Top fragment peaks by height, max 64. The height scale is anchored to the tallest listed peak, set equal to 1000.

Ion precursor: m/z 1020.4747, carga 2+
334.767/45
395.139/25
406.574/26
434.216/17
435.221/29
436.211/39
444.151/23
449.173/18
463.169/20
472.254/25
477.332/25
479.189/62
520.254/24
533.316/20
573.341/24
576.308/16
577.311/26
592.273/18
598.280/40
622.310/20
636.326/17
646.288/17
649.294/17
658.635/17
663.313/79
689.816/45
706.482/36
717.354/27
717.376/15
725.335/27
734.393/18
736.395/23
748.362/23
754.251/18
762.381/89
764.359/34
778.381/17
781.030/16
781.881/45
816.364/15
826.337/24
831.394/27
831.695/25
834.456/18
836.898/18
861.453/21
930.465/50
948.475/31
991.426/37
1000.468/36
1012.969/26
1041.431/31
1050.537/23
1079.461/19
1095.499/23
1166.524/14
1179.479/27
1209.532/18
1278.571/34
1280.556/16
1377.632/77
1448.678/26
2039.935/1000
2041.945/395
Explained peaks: [(434.216, "y(3)"), (831.394, "y(6)"), (991.426, "y(7)"), (1278.571, "y(10)"), (1377.632, "y(11)"), (1448.678, "y(12)"), (479.189, "b(3)"), (592.273, "b(4)"), (663.313, "b(5)"), (762.381, "b(6)"), (861.453, "b(7)"), (948.475, "b(8)"), (836.898, "y(14)-H2O++"), (930.465, "b(8)-H2O"), (2039.935, "prec")]
Hits:
* WYELAVVSTC[Carbamidomethyl]PHYMQR (confidence 99%)
Modifications: carbamidomethylation on C10 | Bonds covered: 9 of 15 | Protein match: Protein AMBP-like (LOC116035164, A0A8C9X631) | Protein positions: 43-58 | Precursor neutral mass: 2038.935 Da

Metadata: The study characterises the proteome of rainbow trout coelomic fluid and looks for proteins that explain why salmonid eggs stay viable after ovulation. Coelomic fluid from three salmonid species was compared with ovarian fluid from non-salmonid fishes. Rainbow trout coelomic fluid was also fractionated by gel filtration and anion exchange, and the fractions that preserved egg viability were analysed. Enzyme: trypsin. Run on timsTOF Pro.